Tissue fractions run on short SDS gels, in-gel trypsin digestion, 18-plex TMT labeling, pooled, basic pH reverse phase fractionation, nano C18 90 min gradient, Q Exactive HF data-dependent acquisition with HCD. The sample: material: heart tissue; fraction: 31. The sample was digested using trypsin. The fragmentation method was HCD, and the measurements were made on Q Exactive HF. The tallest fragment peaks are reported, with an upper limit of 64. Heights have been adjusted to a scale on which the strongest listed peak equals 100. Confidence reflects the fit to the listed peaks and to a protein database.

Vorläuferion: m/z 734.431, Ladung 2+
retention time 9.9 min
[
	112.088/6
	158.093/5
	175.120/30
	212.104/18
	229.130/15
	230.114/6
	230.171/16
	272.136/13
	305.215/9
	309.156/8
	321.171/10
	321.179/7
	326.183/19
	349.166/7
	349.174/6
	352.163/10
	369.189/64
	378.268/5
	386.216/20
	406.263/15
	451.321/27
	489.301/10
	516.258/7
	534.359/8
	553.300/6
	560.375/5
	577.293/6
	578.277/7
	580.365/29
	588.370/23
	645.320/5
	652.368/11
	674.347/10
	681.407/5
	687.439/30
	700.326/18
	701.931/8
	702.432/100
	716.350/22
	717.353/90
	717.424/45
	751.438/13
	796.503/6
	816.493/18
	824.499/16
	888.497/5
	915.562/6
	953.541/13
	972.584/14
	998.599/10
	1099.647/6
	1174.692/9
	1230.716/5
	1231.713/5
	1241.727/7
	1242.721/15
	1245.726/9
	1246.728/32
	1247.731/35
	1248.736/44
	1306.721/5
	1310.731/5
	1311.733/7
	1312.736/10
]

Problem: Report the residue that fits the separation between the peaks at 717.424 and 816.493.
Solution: The peaks are 99.069 apart, matching valine (V) with residue mass 99.068.

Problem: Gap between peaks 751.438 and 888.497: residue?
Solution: Delta = 137.059; match: histidine (H) (residue mass 137.059).

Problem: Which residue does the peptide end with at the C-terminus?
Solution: Lysine, K.

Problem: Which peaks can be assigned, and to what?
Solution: 451.321 -> y1 | 580.365 -> y2 | 717.424 -> y3 | 816.493 -> y4 | 915.562 -> y5 | 406.263 -> b1 | 553.300 -> b2 | 652.368 -> b3 | 751.438 -> b4 | 888.497 -> b5 | 998.599 -> y6-CH4SO | 489.301 -> b2-CH4SO | 588.370 -> b3-CH4SO | 687.439 -> b4-CH4SO | 824.499 -> b5-CH4SO | 953.541 -> b6-CH4SO | 378.268 -> a1 | 702.432 -> parent-CH4SO²⁺ | 305.215 -> intact tag

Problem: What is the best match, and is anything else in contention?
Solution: (+304.21)-TM(+15.99)VVHEK(+304.21)
Estimated confidence: 0.99

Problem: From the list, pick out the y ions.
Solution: y1, y2, y3, y4 and y5.

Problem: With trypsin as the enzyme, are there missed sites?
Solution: None.

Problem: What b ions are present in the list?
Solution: b1, b2, b3, b4 and b5.